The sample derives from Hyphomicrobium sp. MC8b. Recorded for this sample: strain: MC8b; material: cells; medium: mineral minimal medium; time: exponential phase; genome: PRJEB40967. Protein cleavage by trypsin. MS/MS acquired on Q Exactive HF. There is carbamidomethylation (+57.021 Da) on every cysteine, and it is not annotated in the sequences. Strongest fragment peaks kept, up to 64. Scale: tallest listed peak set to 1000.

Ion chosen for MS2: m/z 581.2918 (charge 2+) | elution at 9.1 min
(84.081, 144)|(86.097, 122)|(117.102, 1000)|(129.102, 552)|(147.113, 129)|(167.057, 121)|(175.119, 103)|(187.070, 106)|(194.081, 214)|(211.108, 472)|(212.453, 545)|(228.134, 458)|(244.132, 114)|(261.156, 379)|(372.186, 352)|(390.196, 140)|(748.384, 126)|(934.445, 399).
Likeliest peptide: VQGETGTVENK
Chance of being right: 99%
Modifications: none
Formula: C47H80N14O20
Cleavages seen: 5 of 10
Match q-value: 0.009
Order taken from the database: V1-Q2, G3-E4, T5-V8
Fragment ions: 147.11 (y1); 261.16 (y2); 390.20 (y3); 748.38 (y7); 934.45 (y9); 228.13 (b2); 129.10 (y1-H2O); 244.13 (y2-NH3); 372.19 (y3-H2O); 211.11 (b2-NH3); 187.07 (int GE); 84.08 (imm. K-NH3)